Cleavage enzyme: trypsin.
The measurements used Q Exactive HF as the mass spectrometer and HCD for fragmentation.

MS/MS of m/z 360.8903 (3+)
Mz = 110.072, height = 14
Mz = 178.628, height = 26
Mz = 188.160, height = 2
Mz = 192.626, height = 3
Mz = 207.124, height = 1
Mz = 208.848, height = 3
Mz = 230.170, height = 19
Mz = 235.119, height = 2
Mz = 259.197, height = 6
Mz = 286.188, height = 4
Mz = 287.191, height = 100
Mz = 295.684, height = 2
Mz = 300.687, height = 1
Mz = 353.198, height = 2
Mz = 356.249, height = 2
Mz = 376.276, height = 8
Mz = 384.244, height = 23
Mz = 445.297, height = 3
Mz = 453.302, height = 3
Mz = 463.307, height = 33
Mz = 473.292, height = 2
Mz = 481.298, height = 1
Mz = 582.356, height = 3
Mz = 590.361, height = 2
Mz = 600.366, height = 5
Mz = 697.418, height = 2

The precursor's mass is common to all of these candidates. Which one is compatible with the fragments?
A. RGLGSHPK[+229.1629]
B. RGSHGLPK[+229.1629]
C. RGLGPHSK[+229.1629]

C, peptide RGLGPHSK[+229.1629].

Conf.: 0.90
Fragment matches: y1 at 376.276 | y2 at 463.307 | y3 at 600.366 | y3(2+) at 300.687 | y4 at 697.418 | y2-18 at 445.297 | y3-18 at 582.356 | imm. H at 110.072 | whole tag at 230.170